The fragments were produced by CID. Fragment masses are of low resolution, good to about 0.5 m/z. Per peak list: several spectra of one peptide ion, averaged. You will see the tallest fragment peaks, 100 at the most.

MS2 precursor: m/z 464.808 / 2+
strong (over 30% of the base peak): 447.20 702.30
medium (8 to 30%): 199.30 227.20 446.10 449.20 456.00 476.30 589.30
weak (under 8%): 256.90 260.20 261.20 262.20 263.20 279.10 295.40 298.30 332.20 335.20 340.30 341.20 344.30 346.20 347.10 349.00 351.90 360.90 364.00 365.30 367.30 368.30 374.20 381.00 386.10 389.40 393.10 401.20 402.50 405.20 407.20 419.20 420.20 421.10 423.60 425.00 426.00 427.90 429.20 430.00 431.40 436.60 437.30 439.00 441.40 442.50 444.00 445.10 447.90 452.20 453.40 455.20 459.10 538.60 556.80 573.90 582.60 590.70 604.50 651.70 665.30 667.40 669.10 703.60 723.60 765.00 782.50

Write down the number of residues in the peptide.
8 residues long.

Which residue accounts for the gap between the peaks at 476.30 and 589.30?
Here the gap is 113.00, a match for leucine or isoleucine (L/I) with its residue mass of 113.08.

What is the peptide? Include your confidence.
{"LLILSEIK": "99%"}

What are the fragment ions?
702.30 y6, 589.30 y5, 227.20 b2, 199.30 a2, 476.30 y4, 456.00 precursor-H2O++, 453.40 b4, 340.30 b3, 389.40 y3, 260.20 y2

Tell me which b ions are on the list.
b2, b3 and b4.

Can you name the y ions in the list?
y2, y3, y4, y5 and y6.

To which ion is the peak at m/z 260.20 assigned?
mz=260.20; ion=y2; description=the last 2 residues (IK), charge 1+

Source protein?
Superkiller protein 3 (ski3, O94474), residues 236 to 243.